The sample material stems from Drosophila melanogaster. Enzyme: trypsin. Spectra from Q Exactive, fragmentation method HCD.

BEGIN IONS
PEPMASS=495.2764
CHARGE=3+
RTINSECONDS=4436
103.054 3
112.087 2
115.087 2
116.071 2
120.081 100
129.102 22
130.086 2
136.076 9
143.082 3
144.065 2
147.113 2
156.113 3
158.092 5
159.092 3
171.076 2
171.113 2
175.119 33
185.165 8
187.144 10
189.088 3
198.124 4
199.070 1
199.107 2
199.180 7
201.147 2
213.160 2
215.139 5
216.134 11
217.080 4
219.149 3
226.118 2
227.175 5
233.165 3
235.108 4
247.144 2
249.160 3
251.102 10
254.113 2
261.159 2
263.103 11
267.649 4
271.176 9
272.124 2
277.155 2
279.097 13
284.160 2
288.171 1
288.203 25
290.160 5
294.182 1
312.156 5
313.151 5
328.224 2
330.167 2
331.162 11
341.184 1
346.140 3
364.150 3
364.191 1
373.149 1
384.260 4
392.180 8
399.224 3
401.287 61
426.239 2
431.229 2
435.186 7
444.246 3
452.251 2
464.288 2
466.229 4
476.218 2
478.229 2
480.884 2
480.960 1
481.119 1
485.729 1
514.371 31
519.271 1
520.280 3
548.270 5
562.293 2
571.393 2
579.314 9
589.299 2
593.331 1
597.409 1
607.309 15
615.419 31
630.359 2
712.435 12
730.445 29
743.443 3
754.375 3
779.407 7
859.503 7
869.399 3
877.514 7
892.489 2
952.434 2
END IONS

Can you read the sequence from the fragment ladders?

Precursor record: m/z 495.2764 | charge 3+ | neutral mass 1482.807 Da.

y series, C-terminal residue first, counted from water plus a proton (19.018):
y1 175.119: +156.101 = R
y2 288.203: +113.084 = L/I
y3 401.287: +113.084 = L/I
y4 514.371: +113.084 = L/I
y5 615.419: +101.048 = T
y6 730.445: +115.026 = D
y7 877.514: +147.069 = F
From the last y ion to the whole peptide (MH+): 606.30 = an unread stretch

b ladder, read from the N-terminal end, beginning with a proton (1.007):
b2 216.134: +215.127 = possibly K + S (order not shown)
b3 331.162: +115.028 = D
b5 607.309: +276.147 = possibly L/I + Y (order not shown)
b6 754.375: +147.066 = F
b7 869.399: +115.024 = D

These steps get as far as [215.127 Da]D[276.147 Da]FDTLLLR, leaving the gaps open. Each L may be isoleucine.

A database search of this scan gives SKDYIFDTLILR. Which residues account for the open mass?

SK weighs 215.127, for the gap of 215.127.
YI weighs 276.147, for the gap of 276.147.
Its calculated mass is 1482.808 Da, and the precursor gives 1482.807.

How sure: very high
Ions assigned:
112.09	imm R-NH3
120.08	imm F
136.08	imm Y
158.09	y1-NH3+
175.12	y1+
187.14	TL-CO internal
189.09	DT-CO internal
198.12	b2-H2O+
199.07	DT-H2O internal
199.11	b2-NH3+
199.18	LI-CO internal
201.15	y3++
215.14	TL internal
216.13	b2+
217.08	DT internal
227.18	LI internal
233.17	IF-CO internal
235.11	FD-CO internal
249.16	YI-CO internal
251.10	DY-CO internal
261.16	IF internal
263.10	FD internal
271.18	y2-NH3+
277.16	YI internal
279.10	DY internal
288.20	y2+
312.16	DTL-H2O internal
313.15	b3-H2O+
328.22	TLI internal
330.17	DTL internal
331.16	b3+
346.14	FDT-H2O internal
364.15	FDT internal
384.26	y3-NH3+
392.18	DYI internal
401.29	y3+
476.22	b4-H2O+
485.73	b8++
514.37	y4+
520.28	KDYI internal
579.31	a5+
589.30	b5-H2O+
597.41	y5-H2O+
607.31	b5+
615.42	y5+
712.44	y6-H2O+
730.45	y6+
754.38	b6+
859.50	y7-H2O+
869.40	b7+
877.51	y7+
952.43	b8-H2O+